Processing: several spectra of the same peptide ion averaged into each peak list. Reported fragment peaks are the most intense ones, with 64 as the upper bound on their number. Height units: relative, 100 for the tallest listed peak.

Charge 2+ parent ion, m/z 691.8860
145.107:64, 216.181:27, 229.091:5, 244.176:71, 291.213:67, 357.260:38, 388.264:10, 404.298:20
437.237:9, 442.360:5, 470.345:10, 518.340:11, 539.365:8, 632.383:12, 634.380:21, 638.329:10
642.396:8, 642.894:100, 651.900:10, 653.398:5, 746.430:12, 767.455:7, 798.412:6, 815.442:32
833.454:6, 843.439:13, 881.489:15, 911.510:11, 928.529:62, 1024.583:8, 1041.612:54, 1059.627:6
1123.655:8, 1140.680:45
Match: [iTRAQ4plex]-VILS[Phospho]NNNIK[iTRAQ4plex] (prob. 99%)
Chemical formula: C52[13C]6H104N15[15N]2O19P; Theoretical neutral mass: 1381.7574 Da; Share of listed intensity explained: 77%; Order not fixed by the main ion series: none
Assigned peaks: 145.11 is intact tag, 216.18 is a1, 229.09 is int(NN), 244.18 is b1, 291.21 is y1, 357.26 is b2, 404.30 is y2, 470.35 is b3, 518.34 is y3, 539.37 is b4-H3PO4, 632.38 is y4, 642.89 is precursor-H3PO4++, 746.43 is y5, 767.46 is b6-H3PO4, 815.44 is y6-H3PO4, 881.49 is b7-H3PO4, 928.53 is y7-H3PO4, 1041.61 is y8-H3PO4

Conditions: Taxonomy: Plasmodium falciparum. Fragmentation: HCD.